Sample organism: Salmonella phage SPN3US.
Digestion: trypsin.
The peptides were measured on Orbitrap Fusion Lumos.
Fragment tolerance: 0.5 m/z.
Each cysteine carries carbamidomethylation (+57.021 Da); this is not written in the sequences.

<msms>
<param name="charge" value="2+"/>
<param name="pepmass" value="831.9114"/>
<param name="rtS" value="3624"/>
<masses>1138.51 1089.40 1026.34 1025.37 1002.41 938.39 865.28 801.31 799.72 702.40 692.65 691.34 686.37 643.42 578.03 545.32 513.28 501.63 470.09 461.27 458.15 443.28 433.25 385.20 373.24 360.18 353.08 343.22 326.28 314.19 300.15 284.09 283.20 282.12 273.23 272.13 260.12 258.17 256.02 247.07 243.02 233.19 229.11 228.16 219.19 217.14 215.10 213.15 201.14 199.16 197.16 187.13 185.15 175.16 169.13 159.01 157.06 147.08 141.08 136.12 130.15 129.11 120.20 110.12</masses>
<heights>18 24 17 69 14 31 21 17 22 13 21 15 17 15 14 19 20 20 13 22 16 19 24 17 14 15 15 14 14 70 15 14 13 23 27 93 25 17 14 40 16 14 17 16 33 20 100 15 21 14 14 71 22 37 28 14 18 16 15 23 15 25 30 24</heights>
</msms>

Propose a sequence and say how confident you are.
1. TIVFISHDLDEAM(ox)R, very strong, 99%

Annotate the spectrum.
175.16 is y(1) | 865.28 is y(7) | 1002.41 is y(8) | 1089.40 is y(9) | 545.32 is y(9)(2+) | 215.10 is b(2) | 314.19 is b(3) | 461.27 is b(4) | 157.06 is y(1)-18 | 197.16 is b(2)-18 | 443.28 is b(4)-18 | 643.42 is b(6)-18 | 187.13 is a(2) | 433.25 is a(4) or y(7)(2+) | 110.12 is imm. H | 120.20 is imm. F

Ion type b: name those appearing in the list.
b2, b3 and b4.

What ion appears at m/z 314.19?
Peak at m/z 314.19, assigned b(3): the first 3 residues (TIV), charge 1+.

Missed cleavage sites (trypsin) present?
Zero missed sites.

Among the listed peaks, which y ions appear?
y1, y7, y8 and y9.